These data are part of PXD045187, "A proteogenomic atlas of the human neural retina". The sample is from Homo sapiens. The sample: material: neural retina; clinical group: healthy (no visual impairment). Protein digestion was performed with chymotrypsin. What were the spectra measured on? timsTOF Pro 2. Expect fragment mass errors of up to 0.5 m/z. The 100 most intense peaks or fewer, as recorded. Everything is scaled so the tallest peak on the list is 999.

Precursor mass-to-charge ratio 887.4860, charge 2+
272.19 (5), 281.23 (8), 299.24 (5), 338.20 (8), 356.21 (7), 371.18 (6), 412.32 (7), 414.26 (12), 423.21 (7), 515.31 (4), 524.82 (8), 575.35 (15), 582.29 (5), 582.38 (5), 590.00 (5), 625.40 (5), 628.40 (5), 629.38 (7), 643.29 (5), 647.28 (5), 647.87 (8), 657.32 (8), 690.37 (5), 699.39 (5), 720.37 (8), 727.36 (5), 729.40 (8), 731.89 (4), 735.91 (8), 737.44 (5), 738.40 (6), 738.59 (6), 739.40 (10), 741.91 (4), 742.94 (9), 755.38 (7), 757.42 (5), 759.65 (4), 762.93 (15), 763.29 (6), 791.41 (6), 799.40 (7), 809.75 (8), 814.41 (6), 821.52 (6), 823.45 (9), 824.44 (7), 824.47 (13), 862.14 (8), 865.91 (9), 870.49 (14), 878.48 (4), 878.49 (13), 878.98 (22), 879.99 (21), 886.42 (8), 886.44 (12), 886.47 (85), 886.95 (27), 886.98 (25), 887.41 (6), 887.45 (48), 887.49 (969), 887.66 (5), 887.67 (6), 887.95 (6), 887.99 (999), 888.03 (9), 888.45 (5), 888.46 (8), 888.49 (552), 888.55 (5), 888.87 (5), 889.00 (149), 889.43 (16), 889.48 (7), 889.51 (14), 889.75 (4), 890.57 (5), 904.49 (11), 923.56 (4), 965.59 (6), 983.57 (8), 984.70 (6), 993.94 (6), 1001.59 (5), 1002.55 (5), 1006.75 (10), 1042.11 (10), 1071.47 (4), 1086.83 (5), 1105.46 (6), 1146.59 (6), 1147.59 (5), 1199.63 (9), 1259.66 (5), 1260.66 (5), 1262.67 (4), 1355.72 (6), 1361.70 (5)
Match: GKIDTIEIITDRQSGK (99%)
PTMs: none
Calculated mass: 1772.9632 Da
Precursor error: -3.3 ppm
Intensity explained: 5%
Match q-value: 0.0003
Protein: Heterogeneous nuclear ribonucleoproteins A2/B1 (HNRNPA2B1, P22626)
Position in protein: 136-151
Species: Homo sapiens
Observed mass: 1772.957 Da
Peaks accounted for: 281.23 is b_3-18, 299.24 is b_3, 414.26 is b_4, 515.31 is b_5, 575.35 is y_5, 628.40 is b_6, 690.37 is y_6, 738.59 is y_13(2+), 739.40 is b_7-18, 757.42 is b_7, 791.41 is y_7, 870.49 is b_8, 878.49 is precursor-18(2+), 904.49 is y_8, 965.59 is b_9-18, 983.57 is b_9, 984.70 is b_9 M+1, 1146.59 is y_10, 1147.59 is y_10 M+1, 1199.63 is b_11, 1259.66 is y_11, 1260.66 is y_11 M+1, 1355.72 is b_12